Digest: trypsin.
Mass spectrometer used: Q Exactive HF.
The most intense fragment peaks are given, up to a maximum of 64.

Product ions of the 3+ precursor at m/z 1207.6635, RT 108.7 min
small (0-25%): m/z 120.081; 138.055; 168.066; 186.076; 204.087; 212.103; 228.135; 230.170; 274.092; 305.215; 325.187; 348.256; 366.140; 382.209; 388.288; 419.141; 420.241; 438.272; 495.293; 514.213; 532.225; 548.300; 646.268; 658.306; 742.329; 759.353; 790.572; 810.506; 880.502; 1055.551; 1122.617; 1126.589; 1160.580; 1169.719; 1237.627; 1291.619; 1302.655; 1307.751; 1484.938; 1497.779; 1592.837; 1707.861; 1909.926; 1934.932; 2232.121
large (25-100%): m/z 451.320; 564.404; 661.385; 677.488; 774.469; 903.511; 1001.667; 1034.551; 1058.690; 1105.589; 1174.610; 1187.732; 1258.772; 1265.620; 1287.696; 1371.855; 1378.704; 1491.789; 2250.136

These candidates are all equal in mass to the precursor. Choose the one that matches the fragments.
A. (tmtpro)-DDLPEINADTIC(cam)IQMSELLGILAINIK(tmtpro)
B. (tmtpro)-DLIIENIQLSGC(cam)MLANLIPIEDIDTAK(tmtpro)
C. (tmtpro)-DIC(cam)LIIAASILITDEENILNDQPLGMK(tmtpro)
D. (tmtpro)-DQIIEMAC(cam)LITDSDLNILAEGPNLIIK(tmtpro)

(D)
The b and y ion matches total 3 for A, 3 for B, 2 for C and 24 for D.

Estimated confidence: 99%
Ion assignments:
212.10 PN internal
228.14 LN internal
305.22 intact tag
325.19 PNL internal
382.21 GPNL internal
419.14 TDSD internal
420.24 b_1
438.27 PNLI internal
451.32 y_1
548.30 b_2
564.40 y_2
661.39 b_3
677.49 y_3
774.47 b_4
790.57 y_4
903.51 b_5
1001.67 y_6
1034.55 b_6
1058.69 y_7
1105.59 b_7
1169.72 y_8-H2O
1187.73 y_8
1237.63 a_8
1258.77 y_9
1265.62 b_8
1371.86 y_10
1378.70 b_9
1484.94 y_11
1491.79 b_10
1592.84 b_11
1707.86 b_12
1909.93 b_14
2232.12 b_17-H2O
2250.14 b_17